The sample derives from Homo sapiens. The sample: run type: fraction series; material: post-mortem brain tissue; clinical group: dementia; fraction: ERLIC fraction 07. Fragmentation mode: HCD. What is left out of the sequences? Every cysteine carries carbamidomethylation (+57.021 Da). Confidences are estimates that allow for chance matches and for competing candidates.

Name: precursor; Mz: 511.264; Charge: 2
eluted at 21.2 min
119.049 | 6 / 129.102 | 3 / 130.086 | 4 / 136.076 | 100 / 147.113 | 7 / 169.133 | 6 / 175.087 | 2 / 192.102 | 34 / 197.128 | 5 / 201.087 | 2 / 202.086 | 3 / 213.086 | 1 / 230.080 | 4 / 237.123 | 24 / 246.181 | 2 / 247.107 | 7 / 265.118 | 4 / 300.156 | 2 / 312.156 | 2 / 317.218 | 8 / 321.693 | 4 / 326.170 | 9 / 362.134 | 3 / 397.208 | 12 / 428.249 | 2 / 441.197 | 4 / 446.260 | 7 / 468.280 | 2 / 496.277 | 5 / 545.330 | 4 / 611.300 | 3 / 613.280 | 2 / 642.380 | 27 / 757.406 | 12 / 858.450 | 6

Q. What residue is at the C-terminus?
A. Lysine, written K.

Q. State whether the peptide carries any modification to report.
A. None to report.

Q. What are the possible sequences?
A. YTDPVEAVK
Conf.: 99%
Other possibilities: none

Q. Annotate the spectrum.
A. y1+ at 147.113 | y2+ at 246.181 | y3+ at 317.218 | y4+ at 446.260 | y5+ at 545.330 | y6+ at 642.380 | y6++ at 321.693 | y7+ at 757.406 | y8+ at 858.450 | b2+ at 265.118 | y1-H2O+ at 129.102 | y1-NH3+ at 130.086 | y4-H2O+ at 428.249 | b2-H2O+ at 247.107 | b3-H2O+ at 362.134 | a2+ at 237.123 | internal PV-CO at 169.133 | internal PV at 197.128 | internal EA at 201.087 | internal DP at 213.086 | internal VEA at 300.156 | internal DPV at 312.156 | internal PVE at 326.170 | internal PVEA at 397.208 | internal DPVE at 441.197 | internal PVEAV at 496.277 | imm Y at 136.076

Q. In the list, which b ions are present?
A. b2.